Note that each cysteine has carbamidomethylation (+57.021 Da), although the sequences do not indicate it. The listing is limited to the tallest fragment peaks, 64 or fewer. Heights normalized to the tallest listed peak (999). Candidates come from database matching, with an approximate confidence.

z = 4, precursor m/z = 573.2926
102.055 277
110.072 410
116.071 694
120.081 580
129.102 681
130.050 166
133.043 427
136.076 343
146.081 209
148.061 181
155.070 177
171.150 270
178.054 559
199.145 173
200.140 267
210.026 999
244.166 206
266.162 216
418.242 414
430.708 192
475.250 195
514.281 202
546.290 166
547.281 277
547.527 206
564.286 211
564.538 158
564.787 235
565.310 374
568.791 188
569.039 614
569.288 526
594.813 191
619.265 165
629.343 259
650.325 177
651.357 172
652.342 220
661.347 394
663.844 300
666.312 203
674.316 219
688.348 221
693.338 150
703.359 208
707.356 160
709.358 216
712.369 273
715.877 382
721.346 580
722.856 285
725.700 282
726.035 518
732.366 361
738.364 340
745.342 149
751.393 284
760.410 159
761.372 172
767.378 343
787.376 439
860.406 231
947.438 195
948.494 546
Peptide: NLRQCSTSKLLEACTFHKP
Chance of being right: 99%
Mods: only the fixed ones
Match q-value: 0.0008
Neutral mass: 2289.141 Da
Fragment ions: 102.06 (Imm-E) | 110.07 (Imm-H) | 116.07 (y1) | 120.08 (Imm-F) | 133.04 (Imm-C(cam)) | 200.14 (a2) | 244.17 (y2) | 430.71 (b7++) | 514.28 (internal TFHK) | 568.79 (precursor-H2O++++) | 569.04 (precursor-NH3++++) | 569.29 (precursor-NH3++++ isotope) | 594.81 (b10++) | 629.34 (y5) | 651.36 (b11++) | 663.84 (y11-NH3++) | 688.35 (y17+++) | 715.88 (b12++) | 725.70 (b18+++) | 726.04 (y18+++) | 751.39 (b13++) | 860.41 (b7) | 947.44 (b8)

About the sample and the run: Organism: Homo sapiens. Human ileum-derived organoids with doxycycline-inducible NEUROG3 were differentiated into enteroendocrine cells to study prohormone processing. CRISPR-Cas9 knockouts of hormone-processing proteases (PCSK1, PCSK2, PCSK1/PCSK2, CPE, CPB1 and others) were compared with parental and wild-type sibling clones by peptidomics of intracellular lysates and stimulated secretomes, in technical triplicates. Sample details: genotype: wild type. There was no protease digestion in this experiment. Acquired on Orbitrap Exploris 480.